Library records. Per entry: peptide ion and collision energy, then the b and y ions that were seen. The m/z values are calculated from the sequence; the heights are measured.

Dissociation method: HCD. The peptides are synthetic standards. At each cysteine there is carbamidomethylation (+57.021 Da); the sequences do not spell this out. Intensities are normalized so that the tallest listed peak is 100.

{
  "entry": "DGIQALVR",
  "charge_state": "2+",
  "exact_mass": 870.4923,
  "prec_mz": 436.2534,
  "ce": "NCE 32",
  "peaks": {"173.056": [6.00, "b2+"], "175.119": [22.00, "y1+"], "274.187": [10.00, "y2+"], "286.140": [7.00, "b3+"], "293.687": [1.00, "y5++"], "387.271": [16.00, "y3+"], "458.309": [56.98, "y4+"], "586.367": [100.00, "y5+"], "699.451": [5.00, "y6+"]}
}

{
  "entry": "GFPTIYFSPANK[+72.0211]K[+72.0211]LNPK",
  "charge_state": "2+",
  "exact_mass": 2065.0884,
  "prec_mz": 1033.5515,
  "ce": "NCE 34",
  "peaks": {"147.113": [7.67, "y1+"], "205.097": [5.77, "b2+"], "244.166": [36.47, "y2+"], "302.150": [6.44, "b3+"], "358.208": [21.40, "y3+"], "403.198": [15.43, "b4+"], "471.293": [14.99, "y4+"], "516.282": [10.98, "b5+"], "577.332": [4.75, "y9++"], "620.848": [3.42, "y10++"], "671.409": [26.17, "y5+"], "679.345": [5.89, "b6+"], "826.413": [1.58, "b7+"], "871.525": [11.22, "y6+"], "913.445": [1.25, "b8+"], "985.568": [12.38, "y7+"], "1056.605": [6.56, "y8+"], "1081.535": [3.00, "b10+"], "1153.658": [100.00, "y9+"], "1240.690": [76.90, "y10+"], "1387.758": [50.00, "y11+"], "1550.821": [54.05, "y12+"], "1663.905": [7.73, "y13+"], "1764.953": [3.19, "y14+"]}
}

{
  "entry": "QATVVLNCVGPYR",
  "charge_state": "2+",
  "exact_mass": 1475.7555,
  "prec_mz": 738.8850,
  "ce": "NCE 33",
  "peaks": {"175.119": [28.88, "y1+"], "200.103": [22.66, "b2+"], "301.151": [16.41, "b3+"], "338.182": [5.98, "y2+"], "400.219": [9.70, "b4+"], "435.235": [7.59, "y3+"], "492.257": [22.66, "y4+"], "591.325": [7.71, "y5+"], "751.356": [14.93, "y6+"], "865.398": [64.79, "y7+"], "978.483": [100.00, "y8+"], "1077.551": [94.53, "y9+"], "1176.619": [49.88, "y10+"], "1277.667": [56.20, "y11+"], "1348.704": [7.95, "y12+"]}
}

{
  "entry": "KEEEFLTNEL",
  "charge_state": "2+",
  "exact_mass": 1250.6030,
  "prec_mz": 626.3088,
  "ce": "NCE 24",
  "peaks": {"132.102": [27.00, "y1+"], "258.145": [2.00, "b2+"], "261.145": [14.00, "y2+"], "332.153": [3.00, "b5++"], "375.187": [18.99, "y3+"], "387.187": [8.00, "b3+"], "388.695": [5.00, "b6++"], "439.219": [3.00, "b7++"], "476.235": [24.00, "y4+"], "496.240": [3.00, "b8++"], "516.230": [18.99, "b4+"], "560.761": [64.01, "b9++"], "589.319": [13.00, "y5+"], "663.298": [43.99, "b5+"], "736.388": [5.00, "y6+"], "776.383": [100.00, "b6+"], "877.430": [64.99, "b7+"], "991.473": [58.01, "b8+"], "1120.516": [64.99, "b9+"]}
}

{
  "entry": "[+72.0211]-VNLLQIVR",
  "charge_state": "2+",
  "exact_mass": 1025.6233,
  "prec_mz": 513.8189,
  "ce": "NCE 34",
  "peaks": {"172.097": [38.11, "b1+"], "175.119": [42.65, "y1+"], "274.187": [11.37, "y2+"], "286.140": [69.29, "b2+"], "314.711": [1.04, "y5++"], "371.253": [0.60, "y6++"], "387.271": [17.46, "y3+"], "399.224": [22.11, "b3+"], "512.308": [3.32, "b4+"], "515.330": [72.66, "y4+"], "628.414": [100.00, "y5+"], "741.498": [29.83, "y6+"], "855.541": [38.94, "y7+"]}
}

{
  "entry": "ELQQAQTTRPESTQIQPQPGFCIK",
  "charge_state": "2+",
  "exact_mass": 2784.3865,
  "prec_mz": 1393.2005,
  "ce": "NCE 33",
  "peaks": {"147.113": [3.41, "y1+"], "420.228": [16.14, "y3+"], "499.251": [4.59, "b4+"], "567.296": [5.27, "y4+"], "721.370": [100.00, "y6+"], "946.482": [37.04, "y8+"], "1056.543": [9.09, "b9+"], "1187.624": [5.19, "y10+"], "1711.861": [9.70, "b15+"], "1839.920": [25.05, "b16+"]}
}

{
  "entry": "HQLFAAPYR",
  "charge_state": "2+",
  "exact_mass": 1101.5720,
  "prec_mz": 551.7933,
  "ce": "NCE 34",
  "peaks": {"175.119": [98.44, "y1+"], "266.125": [41.09, "b2+"], "338.182": [61.62, "y2+"], "379.209": [8.92, "b3+"], "435.235": [12.72, "y3+"], "506.272": [12.05, "y4+"], "577.309": [21.84, "y5+"], "668.352": [4.79, "b6+"], "724.378": [70.21, "y6+"], "765.404": [65.97, "b7+"], "837.462": [100.00, "y7+"], "965.520": [49.98, "y8+"]}
}

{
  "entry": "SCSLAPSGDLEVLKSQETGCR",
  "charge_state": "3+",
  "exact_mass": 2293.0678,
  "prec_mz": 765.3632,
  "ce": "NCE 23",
  "peaks": {"248.070": [14.00, "b2+"], "335.102": [7.00, "b3+"], "448.186": [5.00, "b4+"], "493.219": [1.00, "y4+"], "519.223": [11.00, "b5+"], "710.367": [2.00, "y12++"], "729.369": [1.00, "b14++"], "796.391": [2.00, "y14++"], "837.352": [3.00, "y7+"], "839.907": [2.00, "y15++"], "888.433": [100.00, "y16++"], "923.952": [30.00, "y17++"], "965.447": [2.00, "y8+"], "980.494": [8.00, "y18++"], "1024.010": [22.00, "y19++"], "1078.531": [2.00, "y9+"]}
}

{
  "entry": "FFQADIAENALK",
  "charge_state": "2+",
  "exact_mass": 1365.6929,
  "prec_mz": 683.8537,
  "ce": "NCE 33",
  "peaks": {"147.113": [27.83, "y1+"], "260.197": [12.72, "y2+"], "295.144": [29.64, "b2+"], "331.234": [13.70, "y3+"], "423.203": [21.57, "b3+"], "445.277": [32.03, "y4+"], "494.240": [3.63, "b4+"], "574.320": [27.34, "y5+"], "609.267": [3.39, "b5+"], "645.357": [81.01, "y6+"], "758.441": [35.47, "y7+"], "873.468": [87.11, "y8+"], "944.505": [100.00, "y9+"], "1072.563": [40.36, "y10+"], "1219.632": [6.05, "y11+"]}
}

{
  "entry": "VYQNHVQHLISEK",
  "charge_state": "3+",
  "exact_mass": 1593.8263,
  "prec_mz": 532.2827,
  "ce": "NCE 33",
  "peaks": {"147.113": [54.74, "y1+"], "276.155": [26.22, "y2+"], "363.187": [93.26, "y3+"], "476.271": [57.32, "y4+"], "545.804": [23.18, "y9++"], "589.356": [27.25, "y5+"], "602.825": [48.85, "y10++"], "642.299": [18.08, "b5+"], "666.855": [25.51, "y11++"], "726.414": [34.86, "y6+"], "748.386": [100.00, "y12++"], "854.473": [24.90, "y7+"], "953.541": [26.27, "y8+"], "1204.643": [20.02, "y10+"]}
}

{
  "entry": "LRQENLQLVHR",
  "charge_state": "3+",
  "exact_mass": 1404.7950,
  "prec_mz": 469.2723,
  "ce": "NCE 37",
  "peaks": {"156.593": [6.00, "y2++"], "175.119": [49.00, "y1+"], "206.127": [4.00, "y3++"], "262.669": [2.00, "y4++"], "264.150": [2.00, "b4++"], "270.192": [11.00, "b2+"], "312.178": [33.01, "y2+"], "321.172": [12.00, "b5++"], "377.714": [8.00, "b6++"], "398.251": [8.00, "b3+"], "411.246": [54.00, "y3+"], "524.330": [77.98, "y4+"], "527.294": [35.01, "b4+"], "641.337": [100.00, "b5+"], "646.863": [1.00, "y10++"], "652.389": [32.01, "y5+"], "754.421": [21.00, "b6+"], "765.473": [4.00, "y6+"], "882.479": [13.00, "b7+"], "995.563": [2.00, "b8+"]}
}

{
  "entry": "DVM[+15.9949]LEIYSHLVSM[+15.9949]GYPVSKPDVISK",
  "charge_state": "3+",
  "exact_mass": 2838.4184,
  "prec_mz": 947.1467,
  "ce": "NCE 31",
  "peaks": {"147.113": [14.00, "y1+"], "215.103": [17.00, "b2+"], "234.145": [24.00, "y2+"], "347.229": [7.00, "y3+"], "362.138": [74.02, "b3+"], "446.297": [12.00, "y4+"], "475.222": [14.00, "b4+"], "535.316": [37.01, "y10++"], "604.265": [23.00, "b5+"], "658.377": [50.00, "y6+"], "702.347": [3.00, "b12++"], "717.349": [8.00, "b6+"], "786.472": [10.00, "y7+"], "804.376": [6.00, "b14++"], "873.504": [33.01, "y8+"], "880.412": [3.00, "b7+"], "936.998": [4.00, "y17++"], "972.572": [11.00, "y9+"], "1062.046": [8.00, "y19++"], "1069.625": [100.00, "y10+"], "1104.503": [6.00, "b9+"], "1118.588": [8.00, "y20++"], "1183.109": [8.00, "y21++"], "1217.587": [11.00, "b10+"], "1239.651": [12.00, "y22++"], "1289.710": [8.00, "y12+"], "1303.648": [3.00, "b23++"], "1316.656": [18.01, "b11+"], "1403.688": [5.00, "b12+"], "1523.777": [8.00, "y14+"], "1622.846": [3.00, "y15+"], "1770.808": [4.00, "b15+"]}
}

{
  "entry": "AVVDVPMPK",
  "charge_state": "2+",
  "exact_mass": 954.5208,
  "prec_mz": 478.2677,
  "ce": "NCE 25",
  "peaks": {"147.113": [2.00, "y1+"], "171.113": [39.99, "b2+"], "244.166": [11.00, "y2+"], "270.181": [6.00, "b3+"], "385.208": [5.00, "b4+"], "393.215": [13.00, "y7++"], "442.749": [1.00, "y8++"], "472.259": [27.00, "y4+"], "484.277": [2.00, "b5+"], "571.327": [20.00, "y5+"], "686.354": [41.99, "y6+"], "785.423": [100.00, "y7+"]}
}